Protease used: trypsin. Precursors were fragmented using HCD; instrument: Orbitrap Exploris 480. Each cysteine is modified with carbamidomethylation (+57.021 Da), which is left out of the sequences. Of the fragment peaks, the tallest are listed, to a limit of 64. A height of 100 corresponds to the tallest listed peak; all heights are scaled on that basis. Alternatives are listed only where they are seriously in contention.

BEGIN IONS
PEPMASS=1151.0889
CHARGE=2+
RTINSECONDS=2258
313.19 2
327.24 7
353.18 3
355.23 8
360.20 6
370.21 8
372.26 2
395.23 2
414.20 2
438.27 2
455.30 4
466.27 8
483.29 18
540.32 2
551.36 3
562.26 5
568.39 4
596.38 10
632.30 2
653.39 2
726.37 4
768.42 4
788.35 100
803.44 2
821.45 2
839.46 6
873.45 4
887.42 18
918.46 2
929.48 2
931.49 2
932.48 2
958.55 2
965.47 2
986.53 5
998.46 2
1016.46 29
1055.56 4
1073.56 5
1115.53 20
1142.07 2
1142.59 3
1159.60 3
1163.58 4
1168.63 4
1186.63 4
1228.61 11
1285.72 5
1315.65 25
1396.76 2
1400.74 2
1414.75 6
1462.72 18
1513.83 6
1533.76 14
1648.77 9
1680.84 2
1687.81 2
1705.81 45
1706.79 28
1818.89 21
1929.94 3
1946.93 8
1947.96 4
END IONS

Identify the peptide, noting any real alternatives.
#1 IGAIQIGDAFSLVEVPESDANR (prob. 99%)

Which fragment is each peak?
360.20 -> y3; 562.26 -> y5; 788.35 -> y7; 887.42 -> y8; 1016.46 -> y9; 1115.53 -> y10; 1228.61 -> y11; 1315.65 -> y12; 1462.72 -> y13; 1533.76 -> y14; 1648.77 -> y15; 1705.81 -> y16; 1818.89 -> y17; 1946.93 -> y18; 355.23 -> b4; 483.29 -> b5; 596.38 -> b6; 653.39 -> b7; 768.42 -> b8; 839.46 -> b9; 986.53 -> b10; 1073.56 -> b11; 1186.63 -> b12; 1285.72 -> b13; 1414.75 -> b14; 1513.83 -> b15; 998.46 -> y9-H2O; 1687.81 -> y16-H2O; 1929.94 -> y18-NH3; 965.47 -> y18-NH3++; 466.27 -> b5-NH3; 821.45 -> b9-H2O; 1055.56 -> b11-H2O; 1168.63 -> b12-H2O; 1396.76 -> b14-H2O; 327.24 -> a4; 455.30 -> a5; 568.39 -> a6; 1142.07 -> precursor-H2O++; 1142.59 -> precursor-NH3++; 313.19 -> int. AIQ; 370.21 -> int. GAIQ; 414.20 -> int. QIGD